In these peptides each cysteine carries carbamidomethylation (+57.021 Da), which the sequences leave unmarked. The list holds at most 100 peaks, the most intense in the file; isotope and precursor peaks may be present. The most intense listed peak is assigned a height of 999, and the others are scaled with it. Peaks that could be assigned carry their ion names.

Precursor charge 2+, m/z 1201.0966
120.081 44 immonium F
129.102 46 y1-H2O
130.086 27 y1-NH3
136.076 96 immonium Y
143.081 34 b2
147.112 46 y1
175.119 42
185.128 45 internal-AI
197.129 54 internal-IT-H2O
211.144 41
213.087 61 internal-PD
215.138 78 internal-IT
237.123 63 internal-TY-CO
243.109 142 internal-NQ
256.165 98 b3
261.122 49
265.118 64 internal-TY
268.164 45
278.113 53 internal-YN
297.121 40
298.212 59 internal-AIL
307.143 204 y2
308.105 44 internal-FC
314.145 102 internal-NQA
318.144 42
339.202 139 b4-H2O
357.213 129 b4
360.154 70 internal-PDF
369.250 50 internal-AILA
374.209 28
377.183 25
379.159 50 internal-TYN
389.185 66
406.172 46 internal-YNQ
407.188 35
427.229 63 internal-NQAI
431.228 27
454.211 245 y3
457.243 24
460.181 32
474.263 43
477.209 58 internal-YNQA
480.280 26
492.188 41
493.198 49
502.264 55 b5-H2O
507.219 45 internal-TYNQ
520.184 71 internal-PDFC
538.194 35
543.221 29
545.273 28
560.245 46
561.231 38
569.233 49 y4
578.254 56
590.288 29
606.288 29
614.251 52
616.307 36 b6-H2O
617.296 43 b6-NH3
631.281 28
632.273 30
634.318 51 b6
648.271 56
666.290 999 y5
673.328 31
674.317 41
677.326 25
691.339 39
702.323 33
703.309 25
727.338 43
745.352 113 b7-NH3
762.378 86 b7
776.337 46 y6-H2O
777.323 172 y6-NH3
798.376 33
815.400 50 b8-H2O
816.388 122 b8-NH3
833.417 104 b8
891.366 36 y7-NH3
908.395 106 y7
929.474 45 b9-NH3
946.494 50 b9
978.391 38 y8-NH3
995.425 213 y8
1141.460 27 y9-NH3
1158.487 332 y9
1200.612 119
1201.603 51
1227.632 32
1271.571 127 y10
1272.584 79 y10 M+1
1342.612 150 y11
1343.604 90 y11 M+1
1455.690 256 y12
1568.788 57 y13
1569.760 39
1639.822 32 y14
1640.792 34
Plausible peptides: {"AAITYNQAILAIYSNQPDFCK": "99%"}
Chemical formula: C108H165N27O33S | Calculated mass: 2400.1784 Da | Precursor error: +0.1 ppm | Explained intensity: 78% | Backbone bonds with an ion: 17 of 20 | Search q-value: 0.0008 | Residues the ladder does not order: Y5-N6, N15-Q16

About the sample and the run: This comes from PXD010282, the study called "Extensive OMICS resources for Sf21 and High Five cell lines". Organisms in this study: Spodoptera frugiperda and Trichoplusia ni. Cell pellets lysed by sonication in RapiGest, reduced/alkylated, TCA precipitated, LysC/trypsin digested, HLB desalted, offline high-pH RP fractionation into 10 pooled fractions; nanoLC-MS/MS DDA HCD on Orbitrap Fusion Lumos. The sample: strain: Sf21; material: cells; extract: tryptic peptides, high pH reversed-phase prefractionated; method: MaxQuant Andromeda peak list, HCD FTMS. Proteins were subjected to digestion with trypsin. Fragments with a clear isotope pattern were recalculated as singly charged ions.